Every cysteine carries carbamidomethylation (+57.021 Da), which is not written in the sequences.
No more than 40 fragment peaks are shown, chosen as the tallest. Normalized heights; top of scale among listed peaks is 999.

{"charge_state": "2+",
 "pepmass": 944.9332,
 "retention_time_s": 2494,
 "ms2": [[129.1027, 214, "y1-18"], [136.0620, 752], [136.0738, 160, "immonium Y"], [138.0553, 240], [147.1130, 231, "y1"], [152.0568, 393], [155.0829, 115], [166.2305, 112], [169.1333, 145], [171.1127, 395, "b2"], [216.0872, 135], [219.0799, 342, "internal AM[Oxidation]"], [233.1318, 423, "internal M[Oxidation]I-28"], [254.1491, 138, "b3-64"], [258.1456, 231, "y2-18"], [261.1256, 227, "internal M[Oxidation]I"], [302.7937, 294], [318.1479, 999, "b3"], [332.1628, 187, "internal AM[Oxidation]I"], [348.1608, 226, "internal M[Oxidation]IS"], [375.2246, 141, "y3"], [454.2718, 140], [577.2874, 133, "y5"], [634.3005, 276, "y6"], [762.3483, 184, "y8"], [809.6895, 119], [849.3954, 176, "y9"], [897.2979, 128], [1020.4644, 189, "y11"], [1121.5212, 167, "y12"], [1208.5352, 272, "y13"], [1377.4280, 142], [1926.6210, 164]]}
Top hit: VAM[Oxidation]ISYSTGNSGAGSDVEK, probability 99%
Mass error: -0.1 ppm | Share of listed intensity explained: 65% | Protein match: Phosphate acetyltransferase (pta, B4EZE0) | Protein positions: 584-602

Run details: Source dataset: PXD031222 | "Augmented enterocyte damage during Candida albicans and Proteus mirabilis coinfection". Species listed for the study: Candida albicans and Proteus mirabilis HI4320. Proteins were digested with trypsin. The instrument used was Q Exactive HF.